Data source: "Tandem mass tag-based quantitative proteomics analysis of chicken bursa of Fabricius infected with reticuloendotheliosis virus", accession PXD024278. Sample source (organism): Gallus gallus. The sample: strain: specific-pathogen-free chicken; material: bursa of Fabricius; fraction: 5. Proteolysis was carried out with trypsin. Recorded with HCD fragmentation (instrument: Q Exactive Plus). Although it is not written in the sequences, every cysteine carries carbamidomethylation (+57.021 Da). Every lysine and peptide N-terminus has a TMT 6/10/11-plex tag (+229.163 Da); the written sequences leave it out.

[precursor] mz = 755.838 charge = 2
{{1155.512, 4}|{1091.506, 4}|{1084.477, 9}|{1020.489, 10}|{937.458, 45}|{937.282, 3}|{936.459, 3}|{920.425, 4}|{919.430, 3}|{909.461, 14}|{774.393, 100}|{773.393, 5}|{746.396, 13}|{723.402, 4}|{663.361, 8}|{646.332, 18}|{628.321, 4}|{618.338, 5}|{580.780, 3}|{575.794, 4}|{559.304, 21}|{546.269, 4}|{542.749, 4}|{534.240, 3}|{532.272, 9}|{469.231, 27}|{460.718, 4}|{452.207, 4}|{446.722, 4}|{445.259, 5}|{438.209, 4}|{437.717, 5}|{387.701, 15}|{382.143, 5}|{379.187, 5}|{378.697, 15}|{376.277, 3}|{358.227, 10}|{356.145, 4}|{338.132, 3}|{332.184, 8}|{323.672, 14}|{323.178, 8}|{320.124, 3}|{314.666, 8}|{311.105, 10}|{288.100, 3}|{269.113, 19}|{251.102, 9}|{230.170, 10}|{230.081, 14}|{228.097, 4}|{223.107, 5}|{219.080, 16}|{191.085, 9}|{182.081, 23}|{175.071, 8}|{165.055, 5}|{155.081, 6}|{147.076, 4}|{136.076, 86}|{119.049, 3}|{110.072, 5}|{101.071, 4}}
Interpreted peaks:
ion	m/z
y1	182.081
y2	269.113
y3	356.145
b1	358.227
b2	445.259
b3	559.304
b4	646.332
b5	774.393
b6	937.458
b7	1084.477
y2-H2O	251.102
y3-H2O	338.132
b4-H2O	628.321
b6-NH3	920.425
b7-CH4SO	1020.489
a4	618.338
a5	746.396
a6	909.461
int SS-CO	147.076
int SS	175.071
int M(ox)A-CO	191.085
int M(ox)A	219.080
int YM(ox)	311.105
int YM(ox)A	382.143
Imm-Q	101.071
Imm-Y	136.076
whole tag	230.170
Peptide: QSNSQYM(ox)ASSY, 0.99
Modifications: oxidation on M7
Theoretical neutral mass: 1509.6609 Da
Intensity explained: 67%
Bonds covered: 10 of 10
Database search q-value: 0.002
Termini: one end was not made by the enzyme
Order not shown by the fragments: none